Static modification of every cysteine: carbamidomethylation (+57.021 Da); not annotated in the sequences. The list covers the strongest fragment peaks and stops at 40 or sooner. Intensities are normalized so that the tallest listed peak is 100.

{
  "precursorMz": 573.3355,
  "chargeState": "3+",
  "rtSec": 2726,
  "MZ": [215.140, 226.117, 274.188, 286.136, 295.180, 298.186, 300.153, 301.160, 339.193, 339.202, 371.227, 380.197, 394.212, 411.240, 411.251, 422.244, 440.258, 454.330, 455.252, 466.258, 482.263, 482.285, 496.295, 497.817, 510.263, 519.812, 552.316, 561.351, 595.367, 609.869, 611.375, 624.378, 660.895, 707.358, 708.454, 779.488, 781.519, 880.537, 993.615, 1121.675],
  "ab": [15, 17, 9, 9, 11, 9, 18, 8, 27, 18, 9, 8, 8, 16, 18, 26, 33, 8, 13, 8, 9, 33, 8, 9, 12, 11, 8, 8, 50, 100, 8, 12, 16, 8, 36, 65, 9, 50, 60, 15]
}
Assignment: IEGVTPGALTALLAHVR
Assignment confidence: high
Chemical formula: C77H132N22O22 | Cleavages seen: 11 of 16 | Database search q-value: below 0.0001 | Organism: Caulobacter vibrioides | Order not fixed by the main ion series: I1-G3, V4-T5, G7-A8, V16-R17
Annotated peaks: a2 (215.140), internal PGA (226.117), y2 (274.188), y5²⁺ (298.186), b3 (300.153), internal PGAL (339.202), y3-NH3 (394.212), y3 (411.251), b5-H2O (482.263), y4 (482.285), y11²⁺ (561.351), y5 (595.367), y12²⁺ (609.869), b8-H2O (707.358), y6 (708.454), y7 (779.488), y8 (880.537), y9 (993.615), y11 (1121.675)

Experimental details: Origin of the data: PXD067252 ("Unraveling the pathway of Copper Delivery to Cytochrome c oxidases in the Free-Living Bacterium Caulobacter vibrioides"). The sample analysed here came from Caulobacter vibrioides NA1000. Experimental condition: strain: NA1000; material: whole cells. Cleaved with trypsin. Tandem mass spectra were obtained on timsTOF Pro.